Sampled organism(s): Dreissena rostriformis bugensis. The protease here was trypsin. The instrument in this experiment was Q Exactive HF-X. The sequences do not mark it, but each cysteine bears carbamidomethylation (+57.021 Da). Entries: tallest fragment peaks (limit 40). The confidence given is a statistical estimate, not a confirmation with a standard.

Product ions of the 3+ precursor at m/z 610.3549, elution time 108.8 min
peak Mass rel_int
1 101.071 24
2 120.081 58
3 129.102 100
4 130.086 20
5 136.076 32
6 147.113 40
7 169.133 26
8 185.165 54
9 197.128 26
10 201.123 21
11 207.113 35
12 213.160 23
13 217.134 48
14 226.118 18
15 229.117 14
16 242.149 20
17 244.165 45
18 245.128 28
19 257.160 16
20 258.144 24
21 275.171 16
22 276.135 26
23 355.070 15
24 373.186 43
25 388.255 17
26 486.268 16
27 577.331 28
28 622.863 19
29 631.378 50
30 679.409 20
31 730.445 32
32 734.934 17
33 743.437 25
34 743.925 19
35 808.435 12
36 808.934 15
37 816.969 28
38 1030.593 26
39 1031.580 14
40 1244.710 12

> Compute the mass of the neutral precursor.
Using (m/z − 1.00728) × 3, the mass is 1828.043 Da.

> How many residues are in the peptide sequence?
Residues: 17.

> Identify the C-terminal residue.
The residue is lysine (K).

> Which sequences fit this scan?
VPFQLTLGDKVGSVLQK (99%)

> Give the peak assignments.
y1-H2O 129.102 | imm. F 120.081 | internal VL-CO 185.165 | y6 631.378 | internal PF-CO 217.134 | y4 2+ 244.165 | internal PFQ 373.186 | y1 147.113 | y7 730.445 | y16 3+ 577.331 | internal PF 245.128 | y15 2+ 816.969 | internal FQ 276.135 | a2 169.133 | y10 1030.593 | b2 197.128 | y14 2+ 743.437 | y2-NH3 258.144 | imm. Q 101.071 | internal VL 213.160 | y1-NH3 130.086 | y13 2+ 679.409 | internal QL 242.149 | y12 2+ 622.863 | y3 388.255 | y2-H2O 257.160 | y2 275.171 | internal PFQL 486.268 | y12 1244.710